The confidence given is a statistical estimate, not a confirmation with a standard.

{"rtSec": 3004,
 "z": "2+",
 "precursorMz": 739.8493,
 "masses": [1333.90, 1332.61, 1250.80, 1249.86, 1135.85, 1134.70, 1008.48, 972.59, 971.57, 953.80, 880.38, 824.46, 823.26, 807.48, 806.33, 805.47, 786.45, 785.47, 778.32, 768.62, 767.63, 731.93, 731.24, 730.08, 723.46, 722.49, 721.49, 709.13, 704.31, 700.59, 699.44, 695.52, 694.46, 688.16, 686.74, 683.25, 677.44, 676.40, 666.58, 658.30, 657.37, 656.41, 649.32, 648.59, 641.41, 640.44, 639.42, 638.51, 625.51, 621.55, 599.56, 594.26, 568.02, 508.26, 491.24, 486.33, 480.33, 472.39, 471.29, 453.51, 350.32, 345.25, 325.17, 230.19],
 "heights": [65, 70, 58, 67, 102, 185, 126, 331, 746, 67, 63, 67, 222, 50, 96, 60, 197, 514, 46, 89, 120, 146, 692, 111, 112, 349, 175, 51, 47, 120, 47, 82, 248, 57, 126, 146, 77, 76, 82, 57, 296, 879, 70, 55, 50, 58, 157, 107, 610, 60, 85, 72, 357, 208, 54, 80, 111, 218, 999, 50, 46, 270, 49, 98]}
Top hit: NDDYWEGKPNLK
Confidence: confident
Formula: C66H95N17O22; Theoretical neutral mass: 1477.6838 Da; Precursor error: +0.2 ppm; Share of listed intensity explained: 79%; Backbone bonds with an ion: 9 of 11; From protein: Peptide/nickel transport system substrate-binding protein (HNR31_003217, A0A7W0C114); Residues: 262-273; Residues the ladder does not order: P9-L11
Peak assignments: 230.19 b2, 345.25 b3, 471.29 y4, 472.39 y4 iso1, 480.33 a4, 486.33 y8(2+), 491.24 b4-NH3, 508.26 b4, 568.02 y9(2+), 599.56 y5, 625.51 y10(2+), 639.42 y6-NH3, 640.44 y6-NH3 iso1, 656.41 y6, 657.37 y6 iso1, 676.40 b5-H2O, 677.44 b5-NH3, 683.25 y11(2+), 694.46 b5, 695.52 b5 iso1, 731.24 p-H2O(2+), 767.63 y7-H2O, 785.47 y7, 786.45 y7 iso1, 805.47 b6-H2O, 806.33 b6-NH3, 807.48 b6-NH3 iso1, 823.26 b6, 824.46 b6 iso1, 880.38 b7, 971.57 y8, 972.59 y8 iso1, 1008.48 b8, 1134.70 y9, 1135.85 y9 iso1, 1249.86 y10, 1250.80 y10 iso1, 1332.61 b11

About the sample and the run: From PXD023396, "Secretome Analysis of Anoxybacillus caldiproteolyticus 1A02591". This sample is of Thermaerobacillus caldiproteolyticus origin. Culture supernatant after 12 h at 55°C in casein medium; proteins precipitated with TCA/acetone, denatured in guanidine-HCl, reduced, alkylated, trypsin digested, ZipTip C18 desalted; LC-MS/MS on LTQ Orbitrap Elite. Sample details: strain: 1A02591; material: culture supernatant (secretome); medium: casein medium (0.3% casein, 0.2% yeast extract, artificial seawater, pH 7.5); time: 12 h growth at 55°C; extract: TCA/acetone precipitated proteins, trypsin digest; genome: JAEILW000000000. The proteins were cleaved with trypsin. Data were collected with CID fragmentation on LTQ Orbitrap Elite. The fragment scans are low resolution (about ±0.5 m/z).